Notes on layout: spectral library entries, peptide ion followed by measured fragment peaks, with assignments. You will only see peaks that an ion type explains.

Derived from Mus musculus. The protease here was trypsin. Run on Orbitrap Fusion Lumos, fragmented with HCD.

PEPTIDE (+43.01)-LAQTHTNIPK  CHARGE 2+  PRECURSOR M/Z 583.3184
[129.10,55] <a1+>
[147.11,17] <y1+>
[157.10,24] <b1+>
[226.15,15] <y2-H2O+>
[228.13,11] <b2+>
[244.17,100] <y2+>
[471.29,9] <y4+>
[496.27,11] <y9-H2O++>
[505.28,32] <y9++>
[574.31,15] <p-H2O++>
[574.81,29] <p-NH3++>
[810.44,31] <y7+>
[922.47,18] <b8+>
[938.50,15] <y8+>
Certainty: 90%

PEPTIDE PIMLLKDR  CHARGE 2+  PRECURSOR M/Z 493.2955
[175.12,24] <y1+>
[183.15,62] <a2+>
[211.14,33] <b2+>
[217.14,4] <int IM-CO>
[245.13,4] <int IM>
[290.15,3] <y2+>
[342.18,14] <b3+>
[388.23,12] <y6++>
[418.24,10] <y3+>
[427.27,4] <a4+>
[444.77,11] <y7++>
[455.27,4] <b4+>
[484.78,5] <p-NH3++>
[531.32,25] <y4+>
[644.41,32] <y5+>
[775.45,100] <y6+>
[888.54,20] <y7+>
Certainty: 99%

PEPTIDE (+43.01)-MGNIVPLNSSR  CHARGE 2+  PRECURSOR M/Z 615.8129
[175.05,22] <b1+>
[175.12,35] <y1+>
[346.12,39] <b3+>
[459.20,20] <b4+>
[673.36,100] <y6+>
[772.44,52] <y7+>
[951.46,14] <b9-H2O+>
[1056.58,17] <y10+>
Certainty: 90%

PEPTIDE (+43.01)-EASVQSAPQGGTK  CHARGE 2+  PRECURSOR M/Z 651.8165
[129.10,34] <y1-H2O+>
[147.11,15] <y1+>
[173.06,55] <b1+>
[244.09,48] <b2+>
[313.11,100] <b3-H2O+>
[331.12,27] <b3+>
[412.18,47] <b4-H2O+>
[587.32,84] <y6+>
[658.34,32] <y7+>
[745.38,78] <y8+>
[856.42,41] <y9-NH3+>
[873.45,52] <y9+>
[1059.55,22] <y11+>
Certainty: 90%

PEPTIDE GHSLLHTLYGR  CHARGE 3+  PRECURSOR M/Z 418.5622
[136.08,40] <imm(Y)>
[158.09,17] <y1-NH3+>
[167.09,28] <a2+>
[175.12,100] <y1+>
[195.09,78] <b2+>
[232.14,20] <y2+>
[282.12,16] <b3+>
[364.70,28] <b7-H2O++>
[373.70,31] <b7++>
[395.20,66] <b4+>
[421.24,27] <b8-H2O++>
[430.25,20] <b8++>
[508.29,67] <b5+>
[521.30,28] <y9-H2O++>
[609.33,72] <y5+>
[728.39,21] <b7-H2O+>
[746.40,20] <b7+>
Certainty: 99%